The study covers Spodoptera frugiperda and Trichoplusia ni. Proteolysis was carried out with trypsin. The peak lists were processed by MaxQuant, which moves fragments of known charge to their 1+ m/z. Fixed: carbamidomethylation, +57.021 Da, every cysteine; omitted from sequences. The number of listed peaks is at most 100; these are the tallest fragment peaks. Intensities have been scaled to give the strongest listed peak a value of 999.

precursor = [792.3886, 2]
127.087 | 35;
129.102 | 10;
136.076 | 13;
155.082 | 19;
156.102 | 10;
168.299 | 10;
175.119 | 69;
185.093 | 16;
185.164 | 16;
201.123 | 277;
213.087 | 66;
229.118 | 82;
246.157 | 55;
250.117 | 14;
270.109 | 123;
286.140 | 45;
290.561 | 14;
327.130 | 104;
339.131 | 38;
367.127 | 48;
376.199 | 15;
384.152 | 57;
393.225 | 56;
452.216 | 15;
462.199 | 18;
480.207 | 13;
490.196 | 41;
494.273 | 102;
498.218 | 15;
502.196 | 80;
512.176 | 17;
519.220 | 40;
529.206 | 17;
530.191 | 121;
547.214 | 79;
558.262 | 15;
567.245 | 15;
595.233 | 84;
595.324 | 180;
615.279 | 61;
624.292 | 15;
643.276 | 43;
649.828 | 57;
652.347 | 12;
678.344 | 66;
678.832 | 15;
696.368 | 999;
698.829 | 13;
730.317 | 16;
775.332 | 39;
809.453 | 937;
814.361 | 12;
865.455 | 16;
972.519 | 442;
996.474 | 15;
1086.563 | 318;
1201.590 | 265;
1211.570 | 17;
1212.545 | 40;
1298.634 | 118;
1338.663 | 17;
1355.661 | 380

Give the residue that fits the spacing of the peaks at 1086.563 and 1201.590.
Delta = 115.027; match: aspartate (D) (residue mass 115.027).

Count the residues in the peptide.
14 amino acid residues.

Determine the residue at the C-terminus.
The residue is arginine (R).

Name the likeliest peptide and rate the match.
#1 DIGPDNYITTTFAR [99%]

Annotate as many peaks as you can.
m/z 127.087: GP-CO internal
m/z 136.076: immonium Y
m/z 155.082: GP internal
m/z 175.119: y1
m/z 185.093: PD-CO internal
m/z 201.123: a2
m/z 213.087: PD internal
m/z 229.118: b2
m/z 246.157: y2
m/z 270.109: GPD internal
m/z 286.140: b3
m/z 327.130: PDN internal
m/z 376.199: y3-NH3
m/z 384.152: GPDN internal
m/z 393.225: y3
m/z 480.207: b5-H2O
m/z 490.196: PDNY internal
m/z 494.273: y4
m/z 498.218: b5
m/z 595.233: b6-NH3
m/z 595.324: y5
m/z 649.828: y11 2+
m/z 678.344: y12 2+
m/z 696.368: y6
m/z 775.332: b7
m/z 809.453: y7
m/z 972.519: y8
m/z 1086.563: y9
m/z 1201.590: y10
m/z 1298.634: y11
m/z 1355.661: y12

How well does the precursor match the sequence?
Theoretical m/z = 792.3886, thus error = -0.1 ppm.